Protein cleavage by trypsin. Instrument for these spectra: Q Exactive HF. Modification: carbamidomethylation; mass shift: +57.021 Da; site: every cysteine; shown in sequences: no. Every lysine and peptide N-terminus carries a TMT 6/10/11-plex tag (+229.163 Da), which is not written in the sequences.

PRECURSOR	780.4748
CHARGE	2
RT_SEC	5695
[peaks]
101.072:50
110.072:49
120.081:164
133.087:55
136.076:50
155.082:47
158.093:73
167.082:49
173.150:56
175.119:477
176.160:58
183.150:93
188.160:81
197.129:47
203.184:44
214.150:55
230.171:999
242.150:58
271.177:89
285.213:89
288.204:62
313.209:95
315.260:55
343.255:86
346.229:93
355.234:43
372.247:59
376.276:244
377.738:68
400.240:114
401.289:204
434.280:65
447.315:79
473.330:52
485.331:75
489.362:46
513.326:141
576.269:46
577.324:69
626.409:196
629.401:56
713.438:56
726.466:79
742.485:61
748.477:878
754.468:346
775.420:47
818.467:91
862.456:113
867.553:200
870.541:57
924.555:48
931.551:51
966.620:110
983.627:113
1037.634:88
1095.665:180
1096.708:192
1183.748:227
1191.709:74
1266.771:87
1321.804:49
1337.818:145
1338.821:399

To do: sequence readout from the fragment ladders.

Precursor m/z = 780.4748, charge = 2+, neutral mass = 1558.935 Da.

The y-ion series, read from the C-terminus, with a start of 19.018 (water plus a proton):
y1 175.119: +156.101 = R
y2 288.204: +113.085 = L/I
y3 401.289: +113.085 = L/I
y5 629.401: +228.112 = possibly D + L/I, or E + V, or M + P
y6 742.485: +113.084 = L/I
y7 870.541: +128.056 = Q
y8 983.627: +113.086 = L/I
y9 1096.708: +113.081 = L/I
y10 1183.748: +87.040 = S
Taking the last y ion from MH+ leaves 376.19 = M(+15.99) with the terminal +229.16

The b-ion series, read from the N-terminus, with a start of 1.007 (one proton):
b 577.324: +576.317 = an unassigned stretch
b 818.467: +241.143 = possibly L/I + Q
b 931.551: +113.084 = L/I

Combined: M[Oxidation]SLLQL[228.112]LLR. These steps give only the mass of each gap. Mass does not tell L from I, so L stands for either.

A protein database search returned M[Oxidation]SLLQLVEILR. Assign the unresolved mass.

228.112 = VE (calculated 228.111)
Its calculated mass is 1558.932 Da, and the precursor gives 1558.935.

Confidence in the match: 99%
Peak annotations:
| m/z | ion |
|---|---|
| 230.171 | whole tag |
| 748.477 | prec-CH4SO 2+ |
| 175.119 | y1 |
| 754.468 | b5-CH4SO |
| 1183.748 | y10 |
| 401.289 | y3 |
| 867.553 | b6-CH4SO |
| 626.409 | b4-CH4SO |
| 1096.708 | y9 |
| 1095.665 | b8-CH4SO |
| 513.326 | b3-CH4SO |
| 400.240 | b2-CH4SO |
| 983.627 | y8 |
| 966.620 | b7-CH4SO |
| 818.467 | b5 |
| 271.177 | y2-NH3 |
| 158.093 | y1-NH3 |
| 577.324 | b3 |
| 288.204 | y2 |
| 742.485 | y6 |
| 870.541 | y7 |
| 629.401 | y5 |
| 931.551 | b6 |
| 101.072 | imm Q |
| 355.234 | int LLQ |